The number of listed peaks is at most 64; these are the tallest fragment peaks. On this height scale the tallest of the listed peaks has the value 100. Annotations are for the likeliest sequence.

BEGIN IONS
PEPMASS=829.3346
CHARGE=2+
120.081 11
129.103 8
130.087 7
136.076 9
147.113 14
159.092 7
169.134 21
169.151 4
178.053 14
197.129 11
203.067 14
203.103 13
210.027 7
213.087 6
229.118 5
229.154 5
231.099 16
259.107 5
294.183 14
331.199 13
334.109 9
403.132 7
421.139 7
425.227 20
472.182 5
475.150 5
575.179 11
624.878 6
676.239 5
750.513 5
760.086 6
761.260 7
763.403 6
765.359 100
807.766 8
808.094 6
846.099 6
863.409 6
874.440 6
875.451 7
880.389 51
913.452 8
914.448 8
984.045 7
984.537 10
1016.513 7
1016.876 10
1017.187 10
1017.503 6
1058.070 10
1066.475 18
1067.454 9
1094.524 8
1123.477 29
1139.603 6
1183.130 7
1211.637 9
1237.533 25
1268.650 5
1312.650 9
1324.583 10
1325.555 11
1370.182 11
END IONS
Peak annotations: 147.113 y1 +K; 294.183 y2 +F; 425.227 y3 +M; 765.359 y6 +PNE; 880.389 y7 +D; 1066.475 y8 +W; 1123.477 y9 +G; 1237.533 y10 +N; 1324.583 y11 +S; 203.067 b2 +SD; 334.109 b3 +M; 421.139 b4 +S; 129.103 y1-H2O; 130.087 y1-NH3; 403.132 b4-H2O; 575.179 b6-NH3; 761.260 b7-NH3; 213.087 int DP; 259.107 int SNG; 120.081 immonium F; 159.092 immonium W
Peptide call: SDMSNGWDPNEMFK
Assignment confidence: very strong
Alternative assignments: none in contention
Chemical formula: C70H100N18O25S2; Calculated monoisotopic mass: 1656.6548 Da; Precursor mass error: -0.1 ppm; Matched intensity: 52%; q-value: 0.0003; Protein's organism: Homo sapiens; Measured neutral mass: 1656.655 Da; Termini: one end was not made by the enzyme

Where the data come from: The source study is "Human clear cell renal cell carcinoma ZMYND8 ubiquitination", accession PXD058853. This one is from Homo sapiens. Proteolysis: trypsin. Acquisition instrument: LTQ Orbitrap Elite. The software merged each recognised isotope cluster into one peak at charge 1.